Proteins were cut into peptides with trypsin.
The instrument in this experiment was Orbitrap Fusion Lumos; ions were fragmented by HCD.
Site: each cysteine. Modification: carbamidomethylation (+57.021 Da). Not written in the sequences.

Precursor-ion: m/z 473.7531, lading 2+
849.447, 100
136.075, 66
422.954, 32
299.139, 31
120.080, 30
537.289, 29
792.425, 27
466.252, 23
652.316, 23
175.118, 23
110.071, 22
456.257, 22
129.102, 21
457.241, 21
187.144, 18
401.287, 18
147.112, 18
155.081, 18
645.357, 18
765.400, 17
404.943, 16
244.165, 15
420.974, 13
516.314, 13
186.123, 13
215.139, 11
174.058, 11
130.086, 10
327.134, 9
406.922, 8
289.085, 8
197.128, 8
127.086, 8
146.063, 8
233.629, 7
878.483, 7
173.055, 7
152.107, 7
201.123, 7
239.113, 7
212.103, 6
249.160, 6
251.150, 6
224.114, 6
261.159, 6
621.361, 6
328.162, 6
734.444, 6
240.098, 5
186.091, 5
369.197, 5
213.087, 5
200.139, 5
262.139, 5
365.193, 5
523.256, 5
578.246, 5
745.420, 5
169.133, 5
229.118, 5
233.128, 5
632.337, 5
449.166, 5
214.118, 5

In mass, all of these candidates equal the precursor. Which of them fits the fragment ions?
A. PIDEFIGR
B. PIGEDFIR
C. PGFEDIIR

PGFEDIIR, labeled C. Ion types: b and y; matched: 2 for A, 2 for B and 7 for C.

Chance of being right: 99%
Annotation:
y1 +R: 175.118
y3 +II: 401.287
y4 +D: 516.314
y5 +E: 645.357
y6 +F: 792.425
y7 +G: 849.447
b2 +PG: 155.081
a2: 127.086
internal-GFED: 449.166
immonium F: 120.080